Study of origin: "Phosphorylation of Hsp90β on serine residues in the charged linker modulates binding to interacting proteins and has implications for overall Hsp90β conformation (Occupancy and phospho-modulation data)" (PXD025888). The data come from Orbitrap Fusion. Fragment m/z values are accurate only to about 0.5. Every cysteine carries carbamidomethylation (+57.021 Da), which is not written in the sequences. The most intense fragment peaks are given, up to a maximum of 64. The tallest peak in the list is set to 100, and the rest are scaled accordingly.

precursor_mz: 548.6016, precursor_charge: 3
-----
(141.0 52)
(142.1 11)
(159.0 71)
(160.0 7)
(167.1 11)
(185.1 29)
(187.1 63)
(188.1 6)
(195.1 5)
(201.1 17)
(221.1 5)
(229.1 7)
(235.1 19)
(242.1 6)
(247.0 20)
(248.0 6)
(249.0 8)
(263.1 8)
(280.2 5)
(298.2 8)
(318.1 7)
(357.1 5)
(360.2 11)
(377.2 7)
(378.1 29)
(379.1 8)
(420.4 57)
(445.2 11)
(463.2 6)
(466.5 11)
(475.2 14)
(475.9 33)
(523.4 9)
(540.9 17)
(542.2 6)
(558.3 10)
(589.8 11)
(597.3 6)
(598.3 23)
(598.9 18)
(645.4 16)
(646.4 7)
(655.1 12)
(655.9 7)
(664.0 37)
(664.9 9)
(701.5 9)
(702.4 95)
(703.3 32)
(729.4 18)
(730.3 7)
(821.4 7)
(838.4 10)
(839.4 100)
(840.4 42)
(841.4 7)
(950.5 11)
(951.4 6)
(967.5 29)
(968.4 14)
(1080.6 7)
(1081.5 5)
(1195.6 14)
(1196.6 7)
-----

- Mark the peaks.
  159.0 is a2, 167.1 is y1-H2O, 185.1 is y1, 187.1 is b2, 298.2 is y2, 318.1 is b3, 420.4 is y7++, 445.2 is y3, 540.9 is y9++, 558.3 is y4, 589.8 is y10-NH3++ or y10-H2O++, 598.3 is y10++, 645.4 is y5, 646.4 is y5 iso1, 655.1 is y11-H2O++, 664.0 is y11++, 702.4 is y6, 703.3 is y6 iso1, 729.4 is y12++, 839.4 is y7, 840.4 is y7 iso1, 950.5 is y8-NH3, 951.4 is y8-NH3 iso1, 967.5 is y8, 968.4 is y8 iso1, 1080.6 is y9, 1081.5 is y9 iso1, 1195.6 is y10, 1196.6 is y10 iso1

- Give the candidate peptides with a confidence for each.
  GEMMDLQHGSLFLR(+10) (firm, 99%)

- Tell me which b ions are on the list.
  b2 and b3.

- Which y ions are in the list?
  y1, y2, y3, y4, y5, y6, y7, y8, y9, y10, y11 and y12.

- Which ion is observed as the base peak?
  The peak at m/z 839.4 belongs to y7, i.e. the last 7 residues (HGSLFLR), charge 1+.

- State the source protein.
  L-lactate dehydrogenase A chain (LDHA, P00338), residues 60 to 73.